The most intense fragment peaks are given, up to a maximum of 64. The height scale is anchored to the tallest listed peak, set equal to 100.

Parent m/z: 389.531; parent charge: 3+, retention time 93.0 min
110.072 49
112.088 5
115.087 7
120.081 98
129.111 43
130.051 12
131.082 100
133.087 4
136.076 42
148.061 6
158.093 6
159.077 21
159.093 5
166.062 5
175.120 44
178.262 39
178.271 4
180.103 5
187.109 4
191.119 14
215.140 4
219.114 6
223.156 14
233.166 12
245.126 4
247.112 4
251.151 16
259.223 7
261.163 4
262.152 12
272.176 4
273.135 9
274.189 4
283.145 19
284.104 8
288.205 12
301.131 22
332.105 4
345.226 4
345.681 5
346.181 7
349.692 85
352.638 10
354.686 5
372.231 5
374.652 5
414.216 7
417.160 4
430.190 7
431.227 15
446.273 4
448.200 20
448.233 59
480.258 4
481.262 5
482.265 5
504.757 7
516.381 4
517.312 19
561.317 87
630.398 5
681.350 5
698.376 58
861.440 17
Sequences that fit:
#1 SAFYHLWSR, 99%
Formula: C56H75N15O13
Theoretical neutral mass: 1165.5669 Da
Backbone bonds with an ion: 7 of 8
Observed mass: 1165.571 Da
Order not shown by the fragments: S1-A2
Annotation: 110.072 -> immonium H; 112.088 -> immonium R-NH3; 120.081 -> immonium F; 131.082 -> a2; 136.076 -> immonium Y; 158.093 -> y1-NH3; 159.077 -> b2; 159.093 -> immonium W; 175.120 -> y1; 191.119 -> int. AF-CO; 219.114 -> int. AF; 223.156 -> int. HL-CO; 245.126 -> y2-NH3; 251.151 -> int. HL; 262.152 -> y2; 273.135 -> int. YH-CO; 301.131 -> int. YH; 349.692 -> y5++; 414.216 -> int. YHL; 431.227 -> y6++; 448.200 -> int. FYH; 448.233 -> y3; 504.757 -> y7++; 561.317 -> y4; 681.350 -> y5-NH3; 698.376 -> y5; 861.440 -> y6

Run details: Origin (species): Rhizobium etli CFN 42. Experimental condition: strain: CFN42; material: bacteroids from root nodules; setting: symbiosis with Phaseolus vulgaris; time: 18 days post-inoculation. Digestion: trypsin. Run on LTQ, fragmented with HCD.